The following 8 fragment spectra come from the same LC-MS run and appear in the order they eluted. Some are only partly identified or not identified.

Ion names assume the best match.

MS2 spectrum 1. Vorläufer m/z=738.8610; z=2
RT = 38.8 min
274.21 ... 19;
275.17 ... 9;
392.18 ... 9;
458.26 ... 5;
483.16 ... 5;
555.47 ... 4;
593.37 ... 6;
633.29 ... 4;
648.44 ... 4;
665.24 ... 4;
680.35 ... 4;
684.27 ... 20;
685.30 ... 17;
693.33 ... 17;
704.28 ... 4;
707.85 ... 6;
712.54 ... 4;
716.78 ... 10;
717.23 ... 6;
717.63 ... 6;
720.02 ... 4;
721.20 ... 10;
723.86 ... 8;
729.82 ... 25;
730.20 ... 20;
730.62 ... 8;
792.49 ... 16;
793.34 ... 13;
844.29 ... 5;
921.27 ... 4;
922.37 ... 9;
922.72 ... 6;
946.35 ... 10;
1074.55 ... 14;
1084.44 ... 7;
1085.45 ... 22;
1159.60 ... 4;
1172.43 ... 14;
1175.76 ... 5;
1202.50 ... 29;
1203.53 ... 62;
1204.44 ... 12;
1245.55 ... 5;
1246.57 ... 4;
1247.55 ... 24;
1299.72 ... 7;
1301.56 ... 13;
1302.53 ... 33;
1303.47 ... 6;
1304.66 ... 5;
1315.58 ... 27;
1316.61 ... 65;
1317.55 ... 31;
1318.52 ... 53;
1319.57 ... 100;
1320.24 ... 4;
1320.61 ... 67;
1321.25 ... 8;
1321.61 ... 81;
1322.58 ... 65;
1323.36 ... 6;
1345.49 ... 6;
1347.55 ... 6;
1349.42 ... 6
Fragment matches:
274.21,y2 +VR
792.49,y6
921.27,y7 +E
1084.44,y8 +Y
392.18,b1 +(tmtpro)-S
555.47,b2 +Y
684.27,b3 +E
844.29,b4 +C(cam)
1202.50,b7 +TQE
1301.56,b8 +V
730.20,precursor-NH3 2+
Shortlist:
#1 (tmtpro)-SYEC(cam)TQEVR with an M+1 precursor, 70%

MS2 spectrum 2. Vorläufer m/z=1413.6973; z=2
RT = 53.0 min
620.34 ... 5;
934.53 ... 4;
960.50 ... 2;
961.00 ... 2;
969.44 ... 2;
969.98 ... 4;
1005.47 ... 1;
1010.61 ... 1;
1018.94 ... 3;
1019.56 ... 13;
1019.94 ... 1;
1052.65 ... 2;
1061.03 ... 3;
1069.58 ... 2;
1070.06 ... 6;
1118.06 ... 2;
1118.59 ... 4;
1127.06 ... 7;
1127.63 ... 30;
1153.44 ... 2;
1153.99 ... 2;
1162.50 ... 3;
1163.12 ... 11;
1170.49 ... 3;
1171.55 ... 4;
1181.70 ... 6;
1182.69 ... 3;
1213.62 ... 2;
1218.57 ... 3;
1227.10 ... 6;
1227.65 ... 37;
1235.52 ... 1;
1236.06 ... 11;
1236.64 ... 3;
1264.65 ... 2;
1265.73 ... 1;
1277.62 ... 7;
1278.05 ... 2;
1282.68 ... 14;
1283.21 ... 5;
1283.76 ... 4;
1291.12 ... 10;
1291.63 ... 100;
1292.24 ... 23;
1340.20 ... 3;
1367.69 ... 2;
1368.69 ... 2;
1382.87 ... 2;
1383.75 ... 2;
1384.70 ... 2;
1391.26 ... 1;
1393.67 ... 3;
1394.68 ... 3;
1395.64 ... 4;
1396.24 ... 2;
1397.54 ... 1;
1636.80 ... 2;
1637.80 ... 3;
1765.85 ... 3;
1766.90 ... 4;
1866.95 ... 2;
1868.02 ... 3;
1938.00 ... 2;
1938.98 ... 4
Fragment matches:
620.34,b3 +(tmtpro)-AED
1052.65,b4 +K(tmtpro)
1181.70,b5 +E
1282.68,b6 +T
1765.85,b10
1866.95,b11 +T
1938.00,b12 +A
1291.63,b18 2+
1171.55,y11-H2O
1393.67,b7-H2O
1394.68,b7-NH3
1182.69,b5 M+1
1868.02,b11 M+1
Shortlist:
#1 (tmtpro)-AEDK(tmtpro)ETEPQETAVTDAEQPE with an M+1 precursor, 80%
#2 (tmtpro)-AEDK(tmtpro)ETEPQ(deam)ETAVTDAEQPE, 15%
A deamidated peptide is hard to tell from a heavier isotope of the unmodified one.
Organism: Streptomyces formicae

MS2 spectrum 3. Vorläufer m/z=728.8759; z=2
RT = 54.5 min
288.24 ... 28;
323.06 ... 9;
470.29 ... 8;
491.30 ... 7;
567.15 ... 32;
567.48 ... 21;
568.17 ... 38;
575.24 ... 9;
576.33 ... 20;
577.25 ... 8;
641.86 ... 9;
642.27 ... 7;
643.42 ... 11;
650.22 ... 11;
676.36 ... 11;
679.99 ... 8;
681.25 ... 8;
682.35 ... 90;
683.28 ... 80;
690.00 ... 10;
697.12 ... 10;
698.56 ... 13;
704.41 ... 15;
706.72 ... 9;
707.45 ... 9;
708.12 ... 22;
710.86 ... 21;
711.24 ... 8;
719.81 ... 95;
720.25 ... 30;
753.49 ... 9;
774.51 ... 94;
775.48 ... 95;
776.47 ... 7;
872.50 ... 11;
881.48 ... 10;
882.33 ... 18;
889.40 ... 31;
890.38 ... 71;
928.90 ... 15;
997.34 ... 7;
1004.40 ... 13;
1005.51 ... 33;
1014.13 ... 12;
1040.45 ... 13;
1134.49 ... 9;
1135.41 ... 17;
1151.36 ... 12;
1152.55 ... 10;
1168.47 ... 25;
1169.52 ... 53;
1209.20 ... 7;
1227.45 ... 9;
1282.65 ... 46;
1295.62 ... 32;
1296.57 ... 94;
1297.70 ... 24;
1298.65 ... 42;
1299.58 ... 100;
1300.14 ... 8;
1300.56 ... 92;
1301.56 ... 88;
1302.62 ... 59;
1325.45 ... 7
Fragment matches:
288.24,y2 +LR
575.24,y5 +GTE
704.41,y6 +Q(deam)
775.48,y7 +A
890.38,y8 +D
1005.51,y9 +D
567.48,b2 +(tmtpro)-FD
682.35,b3 +D
753.49,b4 +A
882.33,b5 +Q(deam)
1040.45,b7 +GT
1169.52,b8 +E
1282.65,b9 +L
872.50,y8-H2O
719.81,precursor-H2O 2+
776.47,y7 M+1
Shortlist:
#1 (tmtpro)-FDDAQ(deam)GTELR, 75%
#2 (tmtpro)-FDDAQGTELR with an M+1 precursor, 15%
A deamidated peptide is hard to tell from a heavier isotope of the unmodified one.
Organism: Streptomyces formicae

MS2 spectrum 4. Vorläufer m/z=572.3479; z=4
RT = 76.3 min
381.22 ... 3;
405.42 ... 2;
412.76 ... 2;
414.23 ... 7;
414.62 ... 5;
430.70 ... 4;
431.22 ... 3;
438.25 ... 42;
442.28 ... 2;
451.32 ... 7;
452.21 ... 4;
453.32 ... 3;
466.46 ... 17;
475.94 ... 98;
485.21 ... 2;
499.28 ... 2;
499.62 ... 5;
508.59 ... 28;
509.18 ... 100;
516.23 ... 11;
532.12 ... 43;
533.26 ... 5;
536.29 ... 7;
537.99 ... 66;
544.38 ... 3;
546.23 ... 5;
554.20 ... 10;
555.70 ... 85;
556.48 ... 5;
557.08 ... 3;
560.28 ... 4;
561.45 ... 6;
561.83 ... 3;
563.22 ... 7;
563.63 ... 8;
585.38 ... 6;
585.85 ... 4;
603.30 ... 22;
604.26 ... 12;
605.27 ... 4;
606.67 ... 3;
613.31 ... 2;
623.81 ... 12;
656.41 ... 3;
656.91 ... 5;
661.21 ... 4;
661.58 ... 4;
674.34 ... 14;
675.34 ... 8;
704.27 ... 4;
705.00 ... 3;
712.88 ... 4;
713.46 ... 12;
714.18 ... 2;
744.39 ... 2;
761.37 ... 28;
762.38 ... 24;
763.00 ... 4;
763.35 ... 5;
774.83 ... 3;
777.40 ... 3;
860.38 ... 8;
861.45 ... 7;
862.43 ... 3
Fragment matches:
532.12,y4
603.30,y5 +A
674.34,y6 +A
761.37,y7 +S
860.38,y8 +V
430.70,y8 2+
442.28,b1 +(tmtpro)-H
499.28,b2 +G
466.46,b3 2+ +K(tmtpro)
713.46,b8 2+
475.94,b8 3+
537.99,b10 3+ +VS
414.23,a1
533.26,y4 M+1
675.34,y6 M+1
Shortlist:
#1 (tmtpro)-HGK(tmtpro)PLVALVSAADLER with an M+2 precursor, 99%

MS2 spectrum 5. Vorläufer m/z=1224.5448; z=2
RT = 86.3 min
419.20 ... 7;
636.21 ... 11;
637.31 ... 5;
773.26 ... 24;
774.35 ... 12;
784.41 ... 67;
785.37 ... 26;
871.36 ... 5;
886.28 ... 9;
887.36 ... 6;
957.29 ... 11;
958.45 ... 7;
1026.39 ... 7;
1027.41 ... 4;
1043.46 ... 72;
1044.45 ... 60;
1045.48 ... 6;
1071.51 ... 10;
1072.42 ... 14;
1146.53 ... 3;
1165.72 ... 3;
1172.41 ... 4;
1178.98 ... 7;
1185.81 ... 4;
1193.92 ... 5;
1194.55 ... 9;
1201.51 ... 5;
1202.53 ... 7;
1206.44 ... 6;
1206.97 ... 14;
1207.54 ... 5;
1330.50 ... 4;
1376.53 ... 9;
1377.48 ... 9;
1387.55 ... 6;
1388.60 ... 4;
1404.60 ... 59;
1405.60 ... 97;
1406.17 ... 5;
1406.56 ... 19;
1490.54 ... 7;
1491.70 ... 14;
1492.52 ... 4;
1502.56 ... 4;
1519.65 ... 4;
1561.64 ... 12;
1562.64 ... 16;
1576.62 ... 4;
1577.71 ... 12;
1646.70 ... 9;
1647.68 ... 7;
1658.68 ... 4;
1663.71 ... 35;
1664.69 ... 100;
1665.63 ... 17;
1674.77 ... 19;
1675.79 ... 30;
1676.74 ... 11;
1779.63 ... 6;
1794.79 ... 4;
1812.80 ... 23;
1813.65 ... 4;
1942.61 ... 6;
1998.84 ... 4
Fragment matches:
636.21,y4
773.26,y5 +H
886.28,y6 +L
957.29,y7 +A
1072.42,y8 +N(deam)
1405.60,y10 +WF
1577.71,y12 +GD
1664.69,y13 +S
1779.63,y14 +D
419.20,b1 +(tmtpro)-N
784.41,b4 +SYD
871.36,b5 +S
1043.46,b7 +GD
1376.53,b9 +WF
1491.70,b10 +N(deam)
1562.64,b11 +A
1675.79,b12 +L
1812.80,b13 +H
1998.84,b14 +W
1202.53,y9-NH3
1387.55,y10-H2O
1502.56,y11-H2O
1646.70,y13-H2O
1026.39,b7-NH3
1658.68,b12-NH3
1794.79,b13-H2O
637.31,y4 M+1
774.35,y5 M+1
785.37,b4 M+1
887.36,y6 M+1
958.45,y7 M+1
1027.41,b7-NH3 M+1
1044.45,b7 M+1
1377.48,b9 M+1
1492.52,b10 M+1
1665.63,y13 M+1
1676.74,b12 M+1
1813.65,b13 M+1
Shortlist:
#1 (tmtpro)-NSYDSGDWFN(deam)ALHWDC(cam)R, 85%
#2 (tmtpro)-NSYDSGDWFNALHWDC(cam)R with an M+1 precursor, 5%
A deamidated peptide is hard to tell from a heavier isotope of the unmodified one.
Organism: Streptomyces formicae

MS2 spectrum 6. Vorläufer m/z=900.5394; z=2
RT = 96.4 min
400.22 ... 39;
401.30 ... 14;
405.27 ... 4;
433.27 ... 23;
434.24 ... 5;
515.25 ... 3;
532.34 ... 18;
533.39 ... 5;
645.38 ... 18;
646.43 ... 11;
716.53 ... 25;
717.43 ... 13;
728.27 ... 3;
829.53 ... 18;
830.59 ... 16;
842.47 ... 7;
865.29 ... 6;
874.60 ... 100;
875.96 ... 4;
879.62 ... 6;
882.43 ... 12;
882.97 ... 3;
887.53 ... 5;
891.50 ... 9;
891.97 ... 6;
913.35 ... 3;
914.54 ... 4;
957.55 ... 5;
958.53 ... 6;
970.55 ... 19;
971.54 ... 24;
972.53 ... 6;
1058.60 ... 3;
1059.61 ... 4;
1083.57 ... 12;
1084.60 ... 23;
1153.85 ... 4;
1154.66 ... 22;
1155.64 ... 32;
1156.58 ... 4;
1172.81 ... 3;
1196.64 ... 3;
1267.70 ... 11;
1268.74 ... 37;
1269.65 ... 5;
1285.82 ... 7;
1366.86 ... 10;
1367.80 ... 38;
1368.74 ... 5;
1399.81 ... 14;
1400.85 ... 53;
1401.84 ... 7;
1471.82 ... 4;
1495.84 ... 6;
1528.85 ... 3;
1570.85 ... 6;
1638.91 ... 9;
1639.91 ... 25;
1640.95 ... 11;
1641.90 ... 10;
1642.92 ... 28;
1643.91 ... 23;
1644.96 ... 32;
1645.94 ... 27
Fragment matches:
400.22,y4
842.47,y8
970.55,y10 +GA
1083.57,y11 +L
1154.66,y12 +A
1267.70,y13 +L
1366.86,y14 +V
434.24,b1 +(tmtpro)-Q(deam)
646.43,b3 +VL
717.43,b4 +A
830.59,b5 +L
887.53,b6 +G
958.53,b7 +A
1059.61,b8 +T
1172.81,b9 +L
1285.82,b10 +L
1400.85,b11 +D
1471.82,b12 +A
1528.85,b13 +G
1155.64,b9-NH3
1268.74,b10-NH3
891.50,precursor-H2O 2+
401.30,y4 M+1
1156.58,b9-NH3 M+1
1269.65,b10-NH3 M+1
1401.84,b11 M+1
Shortlist:
#1 (tmtpro)-Q(deam)VLALGATLLDAGPR, 85%
Organism: Streptomyces formicae

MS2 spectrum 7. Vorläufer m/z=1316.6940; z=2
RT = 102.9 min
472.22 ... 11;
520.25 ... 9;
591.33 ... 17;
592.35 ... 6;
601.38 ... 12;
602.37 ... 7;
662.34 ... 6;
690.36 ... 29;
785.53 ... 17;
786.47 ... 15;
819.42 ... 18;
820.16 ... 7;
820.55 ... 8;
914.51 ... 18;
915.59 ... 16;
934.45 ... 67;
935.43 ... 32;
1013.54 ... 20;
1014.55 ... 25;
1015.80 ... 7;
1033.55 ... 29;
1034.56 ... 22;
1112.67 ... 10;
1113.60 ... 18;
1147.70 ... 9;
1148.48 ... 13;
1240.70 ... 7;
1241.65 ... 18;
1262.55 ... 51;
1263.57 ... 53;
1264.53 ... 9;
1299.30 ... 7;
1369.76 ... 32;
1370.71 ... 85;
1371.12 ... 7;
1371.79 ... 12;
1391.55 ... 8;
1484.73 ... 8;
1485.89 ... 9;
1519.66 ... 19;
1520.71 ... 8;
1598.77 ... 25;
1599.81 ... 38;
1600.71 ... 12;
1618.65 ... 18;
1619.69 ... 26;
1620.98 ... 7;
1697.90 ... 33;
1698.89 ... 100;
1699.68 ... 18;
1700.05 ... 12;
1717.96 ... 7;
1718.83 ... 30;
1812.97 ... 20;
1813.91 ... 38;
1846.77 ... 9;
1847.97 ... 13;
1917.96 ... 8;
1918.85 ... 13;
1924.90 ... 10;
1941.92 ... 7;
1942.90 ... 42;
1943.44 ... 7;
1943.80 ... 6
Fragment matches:
472.22,y4
601.38,y5 +E
785.53,y7 +AI
914.51,y8 +E
1013.54,y9 +V
1112.67,y10 +V
1240.70,y11 +Q
1369.76,y12 +E
1484.73,y13 +D
1598.77,y14 +N
1697.90,y15 +V
1812.97,y16 +D
1941.92,y17 +E
1113.60,y21 2+
520.25,b3 +(tmtpro)-TGG
591.33,b4 +A
690.36,b5 +V
819.42,b6 +E
934.45,b7 +D
1033.55,b8 +V
1147.70,b9 +N
1262.55,b10 +D
1391.55,b11 +E
1519.66,b12 +Q
1618.65,b13 +V
1717.96,b14 +V
1846.77,b15 +E
1917.96,b16 +A
1924.90,y17-NH3
662.34,a5
592.35,b4 M+1
935.43,b7 M+1
1034.56,b8 M+1
1485.89,y13 M+1
1520.71,b12 M+1
1847.97,b15 M+1
Shortlist:
#1 (tmtpro)-TGGAVEDVNDEQVVEAIELLAR with an M+1 precursor, 99%
Organism: Streptomyces formicae

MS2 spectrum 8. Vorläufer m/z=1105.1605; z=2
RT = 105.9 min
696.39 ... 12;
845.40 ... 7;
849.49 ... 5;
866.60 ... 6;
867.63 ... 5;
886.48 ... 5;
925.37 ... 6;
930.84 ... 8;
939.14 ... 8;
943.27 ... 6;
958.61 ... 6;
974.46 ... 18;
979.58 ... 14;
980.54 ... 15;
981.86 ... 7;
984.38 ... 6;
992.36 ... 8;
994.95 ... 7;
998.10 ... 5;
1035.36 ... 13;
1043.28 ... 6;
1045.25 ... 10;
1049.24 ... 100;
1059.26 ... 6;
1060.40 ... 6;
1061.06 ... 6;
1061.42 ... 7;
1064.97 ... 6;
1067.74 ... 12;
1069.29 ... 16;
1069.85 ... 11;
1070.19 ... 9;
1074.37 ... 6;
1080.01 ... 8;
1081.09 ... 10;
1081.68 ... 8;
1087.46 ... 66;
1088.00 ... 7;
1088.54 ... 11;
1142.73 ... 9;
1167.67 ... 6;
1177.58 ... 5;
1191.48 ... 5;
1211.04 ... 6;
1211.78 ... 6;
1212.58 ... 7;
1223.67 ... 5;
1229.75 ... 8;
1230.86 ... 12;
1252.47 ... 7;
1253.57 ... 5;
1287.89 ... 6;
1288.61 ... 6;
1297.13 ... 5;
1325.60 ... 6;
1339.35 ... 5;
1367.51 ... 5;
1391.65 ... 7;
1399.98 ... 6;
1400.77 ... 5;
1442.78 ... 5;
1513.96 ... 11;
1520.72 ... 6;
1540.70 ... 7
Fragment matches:
696.39,y4
1142.73,y8
866.60,b5
979.58,b6 or y7
Shortlist:
#1 (tmtpro)-LTYALLSYGLLGSTK(tmtpro) with an M+1 precursor, 70%

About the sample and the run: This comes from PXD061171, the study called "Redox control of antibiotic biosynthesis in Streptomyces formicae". Source species: Streptomyces formicae. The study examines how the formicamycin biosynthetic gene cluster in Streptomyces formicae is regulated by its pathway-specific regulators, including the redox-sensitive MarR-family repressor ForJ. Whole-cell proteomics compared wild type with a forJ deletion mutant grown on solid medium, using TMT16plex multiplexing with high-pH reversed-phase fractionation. Conditions of this sample: material: whole-cell biomass; medium: SFM agar; time: 5 days growth. The protease here was trypsin. MS2 spectra: CID, acquired on Orbitrap Eclipse. Low-resolution MS/MS; allow 0.5 m/z on fragment masses.